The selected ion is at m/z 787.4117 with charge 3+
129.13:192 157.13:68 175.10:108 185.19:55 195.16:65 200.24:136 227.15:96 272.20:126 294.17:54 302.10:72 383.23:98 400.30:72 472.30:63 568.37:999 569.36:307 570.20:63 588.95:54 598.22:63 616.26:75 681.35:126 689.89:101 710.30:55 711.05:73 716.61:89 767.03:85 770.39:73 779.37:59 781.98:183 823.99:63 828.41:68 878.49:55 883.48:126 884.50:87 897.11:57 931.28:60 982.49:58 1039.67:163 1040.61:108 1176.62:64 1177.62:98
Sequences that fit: {"EDGAKDVIIAATHGVLSDPAPQR": "confident"}
Mods: none
Formula: C101H166N30O35
Theoretical neutral mass: 2359.2132 Da
Precursor mass error: +0.0 ppm
Bond coverage: 12 of 22
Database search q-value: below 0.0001
Protein's organism: Mycolicibacterium smegmatis
Peak identities:
129.13 192 none
157.13 68 y1-H2O
175.10 108 y1
185.19 55 none
195.16 65 none
200.24 136 none
227.15 96 none
272.20 126 none
294.17 54 none
302.10 72 b3
383.23 98 y3-NH3
400.30 72 y3
472.30 63 none
568.37 999 y5
569.36 307 y5 13C
570.20 63 none
588.95 54 y11²⁺
598.22 63 b6-H2O
616.26 75 b6
681.35 126 none
689.89 101 b14²⁺
710.30 55 y14²⁺
711.05 73 none
716.61 89 none
767.03 85 y15²⁺
770.39 73 y7
779.37 59 none
781.98 183 none
823.99 63 none
828.41 68 b8
878.49 55 none
883.48 126 y8
884.50 87 y8 13C
897.11 57 b18²⁺
931.28 60 none
982.49 58 y9
1039.67 163 y10
1040.61 108 y10 13C
1176.62 64 y11
1177.62 98 none

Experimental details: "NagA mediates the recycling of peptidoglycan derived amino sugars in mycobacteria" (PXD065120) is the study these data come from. The sample was sourced from Mycolicibacterium smegmatis. Conditions of this sample: material: whole cells; medium: Middlebrook 7H9; time: mid-exponential phase (OD600 0.8); genotype: wild type. Enzyme: trypsin. Instrument used: Orbitrap Fusion. The fragment scans are low resolution (about ±0.5 m/z).